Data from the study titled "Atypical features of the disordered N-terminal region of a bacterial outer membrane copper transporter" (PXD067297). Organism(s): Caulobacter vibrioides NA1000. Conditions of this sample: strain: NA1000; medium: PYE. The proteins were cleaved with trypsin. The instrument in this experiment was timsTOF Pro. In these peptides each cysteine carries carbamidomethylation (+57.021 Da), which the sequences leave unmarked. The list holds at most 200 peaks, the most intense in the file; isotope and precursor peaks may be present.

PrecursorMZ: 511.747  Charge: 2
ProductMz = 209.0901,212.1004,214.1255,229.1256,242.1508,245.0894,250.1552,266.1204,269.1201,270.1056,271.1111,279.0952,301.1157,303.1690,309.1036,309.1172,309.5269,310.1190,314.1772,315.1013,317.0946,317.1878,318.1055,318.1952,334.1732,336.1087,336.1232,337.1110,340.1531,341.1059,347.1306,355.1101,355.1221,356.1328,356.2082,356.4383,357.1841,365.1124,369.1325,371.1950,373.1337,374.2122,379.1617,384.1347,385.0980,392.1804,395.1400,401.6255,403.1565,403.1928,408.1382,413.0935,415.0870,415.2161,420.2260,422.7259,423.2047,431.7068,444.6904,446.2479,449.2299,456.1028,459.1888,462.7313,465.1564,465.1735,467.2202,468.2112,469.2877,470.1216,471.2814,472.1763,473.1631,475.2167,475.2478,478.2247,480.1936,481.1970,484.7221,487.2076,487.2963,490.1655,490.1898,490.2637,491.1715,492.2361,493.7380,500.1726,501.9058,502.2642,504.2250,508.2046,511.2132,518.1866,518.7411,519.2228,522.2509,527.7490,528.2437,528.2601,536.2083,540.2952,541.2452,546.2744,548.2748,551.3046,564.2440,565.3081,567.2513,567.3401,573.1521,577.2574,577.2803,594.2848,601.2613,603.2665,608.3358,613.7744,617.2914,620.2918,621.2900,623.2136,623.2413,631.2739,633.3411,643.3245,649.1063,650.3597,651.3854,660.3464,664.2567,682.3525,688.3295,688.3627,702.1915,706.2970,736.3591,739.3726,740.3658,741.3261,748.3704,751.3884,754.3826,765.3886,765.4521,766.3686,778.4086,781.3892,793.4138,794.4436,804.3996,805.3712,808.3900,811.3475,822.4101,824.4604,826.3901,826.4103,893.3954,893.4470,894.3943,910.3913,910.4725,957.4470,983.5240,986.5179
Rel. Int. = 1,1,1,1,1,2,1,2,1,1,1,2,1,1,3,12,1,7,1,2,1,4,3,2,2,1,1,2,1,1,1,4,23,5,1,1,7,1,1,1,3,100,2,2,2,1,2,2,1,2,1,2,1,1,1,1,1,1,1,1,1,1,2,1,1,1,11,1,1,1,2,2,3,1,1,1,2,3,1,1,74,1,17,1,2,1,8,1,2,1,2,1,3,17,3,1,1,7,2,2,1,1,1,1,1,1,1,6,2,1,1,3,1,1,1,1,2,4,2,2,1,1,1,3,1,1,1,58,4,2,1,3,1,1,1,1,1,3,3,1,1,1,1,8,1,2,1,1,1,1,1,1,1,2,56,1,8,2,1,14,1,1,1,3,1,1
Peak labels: 229.1256 [y2-NH3], 242.1508 [int. LGA], 279.0952 [int. DY], 317.1878 [y3], 334.1732 [int. YLG], 355.1221 [b4-H2O], 357.1841 [y4-NH3], 373.1337 [b4], 374.2122 [y4], 392.1804 [int. DYL], 403.1928 [y8-NH3^2], 487.2963 [y5], 518.1866 [b5-H2O], 631.2739 [b6-H2O], 633.3411 [y6-NH3], 650.3597 [y6], 706.2970 [b7], 748.3704 [y7-NH3], 765.3886 [y7], 804.3996 [y8-H2O], 805.3712 [y8-NH3], 822.4101 [y8], 893.4470 [y9]
Putative peptide: EAGDYLGAAR (confidence 0.99)
Elemental formula: C43H67N13O16; Theoretical neutral mass: 1021.4829 Da; Bond coverage: 7 of 9; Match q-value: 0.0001; Source protein: aminomethyltransferase (gcvT, A0A0H3CD57); Location: 269-278; Measured neutral mass: 1021.479 Da; Residues the ladder does not order: A8-R10